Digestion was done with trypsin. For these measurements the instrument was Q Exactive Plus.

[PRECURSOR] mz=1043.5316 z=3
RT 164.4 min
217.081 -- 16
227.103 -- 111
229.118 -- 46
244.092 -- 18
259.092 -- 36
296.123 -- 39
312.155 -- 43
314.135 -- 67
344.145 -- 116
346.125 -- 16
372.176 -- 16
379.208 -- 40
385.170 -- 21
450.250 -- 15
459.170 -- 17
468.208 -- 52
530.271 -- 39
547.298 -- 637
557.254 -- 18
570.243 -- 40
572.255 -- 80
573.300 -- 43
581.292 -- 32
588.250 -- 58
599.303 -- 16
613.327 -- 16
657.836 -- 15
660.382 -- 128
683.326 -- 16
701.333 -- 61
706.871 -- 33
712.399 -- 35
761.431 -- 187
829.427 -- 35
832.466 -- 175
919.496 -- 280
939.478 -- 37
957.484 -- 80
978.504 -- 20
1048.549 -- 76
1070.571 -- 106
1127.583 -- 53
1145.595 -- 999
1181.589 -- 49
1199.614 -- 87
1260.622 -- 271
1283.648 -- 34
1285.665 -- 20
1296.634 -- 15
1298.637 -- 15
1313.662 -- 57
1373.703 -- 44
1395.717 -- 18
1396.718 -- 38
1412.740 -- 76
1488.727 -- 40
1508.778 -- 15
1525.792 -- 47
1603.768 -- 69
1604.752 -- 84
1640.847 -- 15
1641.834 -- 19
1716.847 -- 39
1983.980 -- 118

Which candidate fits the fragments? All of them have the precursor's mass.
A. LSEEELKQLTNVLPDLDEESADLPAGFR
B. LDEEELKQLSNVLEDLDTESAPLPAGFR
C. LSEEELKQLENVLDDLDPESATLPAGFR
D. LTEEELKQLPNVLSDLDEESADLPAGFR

C = LSEEELKQLENVLDDLDPESATLPAGFR.

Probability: 0.90
Annotated peaks:
| m/z | ion |
|---|---|
| 379.208 | y3+ |
| 450.250 | y4+ |
| 547.298 | y5+ |
| 660.382 | y6+ |
| 761.431 | y7+ |
| 832.466 | y8+ |
| 919.496 | y9+ |
| 1048.549 | y10+ |
| 1145.595 | y11+ |
| 573.300 | y11++ |
| 1260.622 | y12+ |
| 1373.703 | y13+ |
| 1488.727 | y14+ |
| 1603.768 | y15+ |
| 1716.847 | y16+ |
| 588.250 | b5+ |
| 701.333 | b6+ |
| 829.427 | b7+ |
| 957.484 | b8+ |
| 1070.571 | b9+ |
| 1199.614 | b10+ |
| 1313.662 | b11+ |
| 1412.740 | b12+ |
| 706.871 | b12++ |
| 1525.792 | b13+ |
| 1640.847 | b14+ |
| 1983.980 | b17+ |
| 530.271 | y5-NH3+ |
| 1127.583 | y11-H2O+ |
| 312.155 | b3-H2O+ |
| 570.243 | b5-H2O+ |
| 683.326 | b6-H2O+ |
| 939.478 | b8-H2O+ |
| 1181.589 | b10-H2O+ |
| 1296.634 | b11-NH3+ |
| 1395.717 | b12-NH3+ |
| 1508.778 | b13-NH3+ |
| 1285.665 | a11+ |
| 217.081 | internal SE |
| 227.103 | internal PE |
| 229.118 | internal LD |
| 244.092 | internal EN |
| 259.092 | internal EE |
| 296.123 | internal PES-H2O |
| 314.135 | internal PES |
| 344.145 | internal LDD |
| 346.125 | internal SEE |
| 372.176 | internal EEL |
| 385.170 | internal PESA |
| 459.170 | internal DDLD |
| 599.303 | internal PESATL |